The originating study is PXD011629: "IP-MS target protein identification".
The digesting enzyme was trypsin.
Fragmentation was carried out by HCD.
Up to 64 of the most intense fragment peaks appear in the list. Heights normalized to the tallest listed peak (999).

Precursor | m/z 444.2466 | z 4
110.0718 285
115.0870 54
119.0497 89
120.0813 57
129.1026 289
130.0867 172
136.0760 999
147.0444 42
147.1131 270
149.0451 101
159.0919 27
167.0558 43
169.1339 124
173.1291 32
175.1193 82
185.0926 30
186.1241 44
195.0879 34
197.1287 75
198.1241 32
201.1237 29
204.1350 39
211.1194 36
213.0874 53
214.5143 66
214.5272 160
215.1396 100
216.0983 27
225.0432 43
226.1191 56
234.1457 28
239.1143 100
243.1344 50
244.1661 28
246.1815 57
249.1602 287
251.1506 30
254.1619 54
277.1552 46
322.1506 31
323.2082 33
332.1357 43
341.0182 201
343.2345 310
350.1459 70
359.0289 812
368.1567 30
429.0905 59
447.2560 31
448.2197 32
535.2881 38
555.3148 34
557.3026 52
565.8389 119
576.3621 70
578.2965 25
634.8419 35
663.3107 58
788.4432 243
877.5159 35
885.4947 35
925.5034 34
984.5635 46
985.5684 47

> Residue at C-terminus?
Residue: lysine (K).

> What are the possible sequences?
- YLETHPRPPKPDPVK	very high, 99%

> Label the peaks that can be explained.
y1: 147.1131
y2: 246.1815
y3: 343.2345
y5: 555.3148
y8: 877.5159
y10++: 565.8389
b2: 277.1552
y1-H2O: 129.1026
y1-NH3: 130.0867
a2: 249.1602
int PPK: 323.2082
int ETH-H2O: 350.1459
int ETH: 368.1567
int PPKPD: 535.2881
int PRPPK: 576.3621
imm(H): 110.0718
imm(Y): 136.0760

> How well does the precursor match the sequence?
Referenced to the computed m/z of 444.2466, the error is 0.0 ppm.

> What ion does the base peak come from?
Ion: imm(Y). m/z: 136.0760. Corresponds to the immonium ion of tyrosine.